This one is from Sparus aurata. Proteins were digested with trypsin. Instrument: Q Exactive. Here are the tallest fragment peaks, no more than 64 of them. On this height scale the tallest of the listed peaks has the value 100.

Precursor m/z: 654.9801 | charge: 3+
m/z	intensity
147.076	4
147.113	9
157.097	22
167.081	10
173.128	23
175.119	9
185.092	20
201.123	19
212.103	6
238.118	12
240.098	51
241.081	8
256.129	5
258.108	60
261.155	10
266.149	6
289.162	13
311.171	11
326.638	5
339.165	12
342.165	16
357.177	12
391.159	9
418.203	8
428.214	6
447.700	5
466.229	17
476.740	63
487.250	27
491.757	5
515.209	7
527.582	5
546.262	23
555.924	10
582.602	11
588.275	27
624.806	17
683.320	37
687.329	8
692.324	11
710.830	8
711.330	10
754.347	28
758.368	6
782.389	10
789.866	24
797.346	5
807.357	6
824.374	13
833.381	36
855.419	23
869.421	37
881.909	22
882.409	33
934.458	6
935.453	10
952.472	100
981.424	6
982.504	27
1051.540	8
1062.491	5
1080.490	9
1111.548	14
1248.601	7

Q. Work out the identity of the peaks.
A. {"175.119": "y1 +R", "289.162": "y2 +N", "418.203": "y3 +E", "546.262": "y4 +Q", "683.320": "y5 +H", "342.165": "y5 2+", "782.389": "y6 +V", "869.421": "y7 +S", "982.504": "y8 +L", "491.757": "y8 2+", "1111.548": "y9 +E", "1248.601": "y10 +H", "624.806": "y10 2+", "710.830": "y12 2+ +GD", "754.347": "y13 2+ +S", "789.866": "y14 2+ +A", "833.381": "y15 2+ +S", "555.924": "y15 3+", "881.909": "y16 2+ +P", "588.275": "y16 3+", "201.123": "b2 +LS", "981.424": "b10", "824.374": "y15-H2O 2+", "173.128": "a2", "238.118": "internal PSA-H2O", "256.129": "internal PSA", "515.209": "internal PSASGD", "711.330": "y12 2+ M+1", "882.409": "y16 2+ M+1"}

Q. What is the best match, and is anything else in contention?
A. LSPSASGDHELSVHQENR (confident, 99%)
Likely interfering peptide: EQVPPAAEPENK (2+), giving y1 147.113, b2 258.108, y2 261.155, b3 357.177, y4 487.250, y6 687.329, y7 758.368, y8 855.419, y9 952.472, y10 1051.540